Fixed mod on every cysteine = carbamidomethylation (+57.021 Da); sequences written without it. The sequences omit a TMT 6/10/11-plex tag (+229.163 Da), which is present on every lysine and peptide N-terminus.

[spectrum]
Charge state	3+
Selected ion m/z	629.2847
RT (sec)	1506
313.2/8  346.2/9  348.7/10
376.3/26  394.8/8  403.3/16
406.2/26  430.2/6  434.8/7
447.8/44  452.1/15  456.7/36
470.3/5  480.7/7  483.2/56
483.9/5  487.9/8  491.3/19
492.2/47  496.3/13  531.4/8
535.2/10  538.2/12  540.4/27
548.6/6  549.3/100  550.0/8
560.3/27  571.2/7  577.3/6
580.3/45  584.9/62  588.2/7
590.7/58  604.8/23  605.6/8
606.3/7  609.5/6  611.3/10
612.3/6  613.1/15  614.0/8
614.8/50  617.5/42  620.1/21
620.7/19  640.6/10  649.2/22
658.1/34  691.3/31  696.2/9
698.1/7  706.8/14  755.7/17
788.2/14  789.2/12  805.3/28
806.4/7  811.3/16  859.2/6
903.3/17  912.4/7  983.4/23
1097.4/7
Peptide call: EHEADTANMS(ph)DK
Match probability: 99%
PTMs: phosphorylation on S10; Elemental formula: C68[13C]8H123N18[15N]2O31PS; Mass error: -0.4 ppm; Bonds covered: 10 of 11; From protein: N-alpha-acetyltransferase 15, NatA auxiliary subunit (NAA15, Q9BXJ9); Location: 579-590
Fragment assignments: 549.3: b8++; 483.2: b7-H2O++; 614.8: b9++; 492.2: b7++; 447.8: b6-H2O++; 456.7: b6++; 658.1: y3+; 691.3: y4-H3PO4+; 805.3: y5-H3PO4+; 560.3: y3-H3PO4+; 540.4: b8-H2O++; 406.2: b5++; 376.3: y1+; 983.4: b7+; 649.2: b10-H3PO4++; 491.3: y2+; 903.3: y5+; 403.3: y5-H3PO4++; 811.3: b5+; 452.1: y5++; 706.8: b11-H3PO4++; 496.3: b2+; 538.2: y7++; 348.7: b4++; 696.2: b4+ or y10++; 346.2: y4-H3PO4++; 487.9: y6++; 313.2: b3++; 912.4: b6+; 1097.4: b8+; 806.4: y5-H3PO4+ isotope; 698.1: b10++

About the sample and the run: The biological source of the sample is Homo sapiens. Recorded for this sample: strain: HEK293T; material: cells; extract: phosphopeptide enrichment (Fe-NTA); fraction: 1. The proteins were cleaved with trypsin. Measured on Orbitrap Fusion Lumos (CID). Expect fragment mass errors of up to 0.5 m/z.